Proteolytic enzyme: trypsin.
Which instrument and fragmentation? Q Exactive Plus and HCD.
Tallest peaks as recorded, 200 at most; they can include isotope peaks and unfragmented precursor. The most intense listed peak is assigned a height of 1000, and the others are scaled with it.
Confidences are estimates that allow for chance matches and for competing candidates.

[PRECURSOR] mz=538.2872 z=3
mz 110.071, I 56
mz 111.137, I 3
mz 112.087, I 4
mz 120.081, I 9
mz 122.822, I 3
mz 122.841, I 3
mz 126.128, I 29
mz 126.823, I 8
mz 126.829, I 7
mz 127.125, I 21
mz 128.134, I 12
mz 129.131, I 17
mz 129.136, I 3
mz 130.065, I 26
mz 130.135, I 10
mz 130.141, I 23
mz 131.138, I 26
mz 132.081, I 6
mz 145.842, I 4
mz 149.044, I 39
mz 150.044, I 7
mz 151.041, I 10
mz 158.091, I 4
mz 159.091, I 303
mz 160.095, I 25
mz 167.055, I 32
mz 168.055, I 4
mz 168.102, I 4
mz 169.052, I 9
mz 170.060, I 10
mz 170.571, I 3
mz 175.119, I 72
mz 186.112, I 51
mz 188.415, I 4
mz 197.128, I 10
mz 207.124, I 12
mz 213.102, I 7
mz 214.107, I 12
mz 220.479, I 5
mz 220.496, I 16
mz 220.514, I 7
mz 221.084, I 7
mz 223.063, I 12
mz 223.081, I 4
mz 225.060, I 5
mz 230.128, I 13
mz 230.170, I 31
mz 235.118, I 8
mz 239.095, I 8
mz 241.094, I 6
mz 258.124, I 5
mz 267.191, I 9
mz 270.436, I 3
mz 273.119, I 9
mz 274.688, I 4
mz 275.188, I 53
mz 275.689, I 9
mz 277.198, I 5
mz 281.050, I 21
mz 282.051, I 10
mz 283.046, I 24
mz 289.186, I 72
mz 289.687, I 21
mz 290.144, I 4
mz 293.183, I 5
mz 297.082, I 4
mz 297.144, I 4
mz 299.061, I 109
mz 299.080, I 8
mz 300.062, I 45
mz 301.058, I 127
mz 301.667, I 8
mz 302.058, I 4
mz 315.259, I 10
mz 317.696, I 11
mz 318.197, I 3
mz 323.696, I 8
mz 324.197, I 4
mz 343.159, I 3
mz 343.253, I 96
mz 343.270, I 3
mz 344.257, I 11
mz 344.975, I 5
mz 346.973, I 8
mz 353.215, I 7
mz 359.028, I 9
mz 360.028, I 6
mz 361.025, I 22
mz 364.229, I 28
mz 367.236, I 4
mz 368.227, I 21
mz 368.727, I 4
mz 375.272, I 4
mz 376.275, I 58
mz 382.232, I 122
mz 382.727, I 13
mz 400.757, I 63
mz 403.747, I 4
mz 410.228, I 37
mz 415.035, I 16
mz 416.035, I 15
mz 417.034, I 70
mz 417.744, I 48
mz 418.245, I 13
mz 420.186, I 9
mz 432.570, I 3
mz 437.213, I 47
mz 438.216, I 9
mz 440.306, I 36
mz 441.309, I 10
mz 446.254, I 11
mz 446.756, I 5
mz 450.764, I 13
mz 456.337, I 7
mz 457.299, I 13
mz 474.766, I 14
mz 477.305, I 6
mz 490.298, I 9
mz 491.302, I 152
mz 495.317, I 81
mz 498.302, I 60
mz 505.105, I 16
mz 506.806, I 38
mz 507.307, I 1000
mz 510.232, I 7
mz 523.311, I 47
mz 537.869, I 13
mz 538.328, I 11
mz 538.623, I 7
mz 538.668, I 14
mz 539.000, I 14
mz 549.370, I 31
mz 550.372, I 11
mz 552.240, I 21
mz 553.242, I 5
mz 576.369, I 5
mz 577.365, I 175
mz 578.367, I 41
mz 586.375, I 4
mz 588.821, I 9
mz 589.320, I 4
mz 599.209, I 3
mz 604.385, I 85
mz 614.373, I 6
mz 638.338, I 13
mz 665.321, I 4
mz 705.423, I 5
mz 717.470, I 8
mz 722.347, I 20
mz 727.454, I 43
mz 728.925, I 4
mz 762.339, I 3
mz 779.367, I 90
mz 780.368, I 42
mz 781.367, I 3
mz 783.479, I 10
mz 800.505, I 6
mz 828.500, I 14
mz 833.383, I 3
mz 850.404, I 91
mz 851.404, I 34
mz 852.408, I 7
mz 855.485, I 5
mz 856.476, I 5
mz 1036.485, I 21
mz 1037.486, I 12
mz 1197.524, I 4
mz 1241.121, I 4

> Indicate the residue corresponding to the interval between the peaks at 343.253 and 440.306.
For a gap of 97.053, the match is proline (P), with residue mass 97.053.

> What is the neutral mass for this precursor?
1611.840 Da, which is the difference m/z − 1.00728 multiplied by 3.

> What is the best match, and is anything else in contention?
[TMT6plex]-LPHWAGGIDFDR
Estimated confidence: confident
Other candidates: none found

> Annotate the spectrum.
imm. H 110.07 | imm. R-NH3 112.09 | imm. F 120.08 | reporter 126.13 | reporter 127.13 | reporter 128.13 | reporter 129.13 | reporter 129.14 | reporter 130.14 | reporter 130.14 | reporter 131.14 | y1-NH3 158.09 | imm. W 159.09 | imm. W isotope 160.10 | y1 175.12 | tag ion 230.17 | y2-NH3 273.12 | b3 2+ 289.19 | b3 2+ isotope 289.69 | y2 290.14 | a1 315.26 | int GGID 343.16 | b1 343.25 | b1 isotope 344.26 | b5 2+ 417.74 | b5 2+ isotope 418.25 | y3-NH3 420.19 | y3 437.21 | y3 isotope 438.22 | b2 440.31 | b2 isotope 441.31 | b6 2+ 446.25 | b6 2+ isotope 446.76 | b7 2+ 474.77 | y9-NH3 2+ 510.23 | a3 549.37 | a3 isotope 550.37 | y4 552.24 | y4 isotope 553.24 | b3 577.37 | b3 isotope 578.37 | b9 2+ 588.82 | b9 2+ isotope 589.32 | y5 665.32 | y6 722.35 | y7-NH3 762.34 | y7 779.37 | y7 isotope 780.37 | y7 2nd isotope 781.37 | y8-NH3 833.38 | y8 850.40 | y8 isotope 851.40 | y8 2nd isotope 852.41 | y9 1036.49 | y9 isotope 1037.49

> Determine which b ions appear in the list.
b1, b2, b3, b5, b6, b7 and b9.

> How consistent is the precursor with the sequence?
A theoretical m/z of 538.2860 puts the error at +2.3 ppm.

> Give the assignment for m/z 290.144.
m/z 290.144 is assigned as y2, that is, the last 2 residues (DR), charge 1+.

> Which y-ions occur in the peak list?
y1, y2, y3, y4, y5, y6, y7, y8 and y9.